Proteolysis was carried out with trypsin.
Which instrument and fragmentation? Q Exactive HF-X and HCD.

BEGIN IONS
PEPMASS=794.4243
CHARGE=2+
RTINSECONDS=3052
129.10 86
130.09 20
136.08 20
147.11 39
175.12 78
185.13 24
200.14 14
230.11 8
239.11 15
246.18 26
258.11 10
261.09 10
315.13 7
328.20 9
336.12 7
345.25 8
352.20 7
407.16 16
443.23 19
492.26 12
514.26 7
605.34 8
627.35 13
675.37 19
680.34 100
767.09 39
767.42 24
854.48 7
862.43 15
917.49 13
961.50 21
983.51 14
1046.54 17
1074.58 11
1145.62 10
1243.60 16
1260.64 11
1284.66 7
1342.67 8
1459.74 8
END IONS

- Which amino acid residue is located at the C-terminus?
  K, lysine.

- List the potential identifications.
  KAQDALVQEMEVVK
Reliability: almost certain

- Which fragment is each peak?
  129.10 is y(1)-18, 147.11 is y(1), 246.18 is y(2), 961.50 is y(8), 130.09 is y(1)-17, 443.23 is b(4), 1243.60 is b(11), 862.43 is y(7), 983.51 is b(9), 200.14 is b(2), 627.35 is b(6), 492.26 is b(9)(2+), 1074.58 is y(9), 1260.64 is y(11), 1145.62 is y(10), 328.20 is b(3), 1459.74 is y(13), 345.25 is y(3), 1342.67 is b(12), 605.34 is y(5), 514.26 is b(5), 315.13 is int(AQD), 854.48 is b(8)

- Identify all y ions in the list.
  y1, y2, y3, y5, y7, y8, y9, y10, y11 and y13.

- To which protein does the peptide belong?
  Cell division cycle 5-like protein (Cdc5l, Q6A068), residues 631 to 644 (not unique: other genes encoding it, 1).

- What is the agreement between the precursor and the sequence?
  From the calculated m/z, 794.4242, an error of +0.2 ppm follows.